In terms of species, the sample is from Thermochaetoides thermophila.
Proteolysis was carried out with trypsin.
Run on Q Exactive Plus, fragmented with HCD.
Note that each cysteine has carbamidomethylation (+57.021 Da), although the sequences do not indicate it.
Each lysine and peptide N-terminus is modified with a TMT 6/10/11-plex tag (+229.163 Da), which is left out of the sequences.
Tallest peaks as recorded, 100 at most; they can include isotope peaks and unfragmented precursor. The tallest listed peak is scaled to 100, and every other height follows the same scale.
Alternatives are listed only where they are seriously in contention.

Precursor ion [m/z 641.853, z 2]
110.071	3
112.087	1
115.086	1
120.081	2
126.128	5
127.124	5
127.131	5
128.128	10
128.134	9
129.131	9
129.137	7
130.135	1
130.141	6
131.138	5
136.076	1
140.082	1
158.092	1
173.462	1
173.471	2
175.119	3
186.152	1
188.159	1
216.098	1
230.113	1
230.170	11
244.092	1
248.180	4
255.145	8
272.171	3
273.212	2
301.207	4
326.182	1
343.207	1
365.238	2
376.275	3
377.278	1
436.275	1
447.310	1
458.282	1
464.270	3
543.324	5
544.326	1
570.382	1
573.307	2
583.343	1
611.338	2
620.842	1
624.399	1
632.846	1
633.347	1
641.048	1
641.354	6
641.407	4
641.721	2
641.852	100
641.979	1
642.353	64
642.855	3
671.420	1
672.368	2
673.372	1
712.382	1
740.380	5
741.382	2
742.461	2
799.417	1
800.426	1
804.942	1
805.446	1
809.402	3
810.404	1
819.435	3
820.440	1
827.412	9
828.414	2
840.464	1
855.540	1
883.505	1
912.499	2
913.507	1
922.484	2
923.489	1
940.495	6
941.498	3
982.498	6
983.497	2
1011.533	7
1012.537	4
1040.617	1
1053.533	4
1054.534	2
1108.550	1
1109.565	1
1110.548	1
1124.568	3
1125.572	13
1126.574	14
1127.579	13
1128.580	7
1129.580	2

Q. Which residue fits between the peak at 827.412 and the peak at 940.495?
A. Peak-to-peak difference 113.083; matches leucine or isoleucine (L/I), residue mass 113.084.

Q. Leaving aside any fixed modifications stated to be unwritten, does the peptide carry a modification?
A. Modifications to report: none.

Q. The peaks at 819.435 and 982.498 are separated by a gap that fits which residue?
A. gap=163.063; residue=tyrosine (Y); residue mass=163.063

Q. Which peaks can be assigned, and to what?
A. 175.119 is y1, 272.171 is y2, 343.207 is y3, 543.324 is y5, 672.368 is y6, 819.435 is y7, 982.498 is y8, 301.207 is b1, 464.270 is b2, 611.338 is b3, 740.380 is b4, 827.412 is b5, 940.495 is b6, 1011.533 is b7, 158.092 is y1-NH3, 255.145 is y2-NH3, 326.182 is y3-NH3, 809.402 is b5-H2O, 922.484 is b6-H2O, 273.212 is a1, 436.275 is a2, 583.343 is a3, 712.382 is a4, 799.417 is a5, 912.499 is a6, 632.846 is p-H2O++, 641.852 is p++, 112.087 is immonium R-NH3, 120.081 is immonium F, 136.076 is immonium Y, 230.170 is intact tag, 126.128 is tag reporter, 127.124 is tag reporter, 127.131 is tag reporter, 128.128 is tag reporter, 128.134 is tag reporter, 129.131 is tag reporter, 129.137 is tag reporter, 130.135 is tag reporter, 130.141 is tag reporter, 131.138 is tag reporter, 544.326 is y5 M+1, 633.347 is p-H2O++ M+1, 642.353 is p++ M+1, 642.855 is p++ M+2, 673.372 is y6 M+1, 741.382 is b4 M+1, 800.426 is a5 M+1, 810.404 is b5-H2O M+1, 820.440 is y7 M+1, 828.414 is b5 M+1, 913.507 is a6 M+1, 923.489 is b6-H2O M+1, 941.498 is b6 M+1, 983.497 is y8 M+1, 1012.537 is b7 M+1

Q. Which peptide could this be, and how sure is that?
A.
* AYFESLAPR [confident]

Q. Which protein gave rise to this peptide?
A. leucine--tRNA ligase (CTHT_0067600, G0SGU5, Chaetomium thermophilum), residues 754 to 762.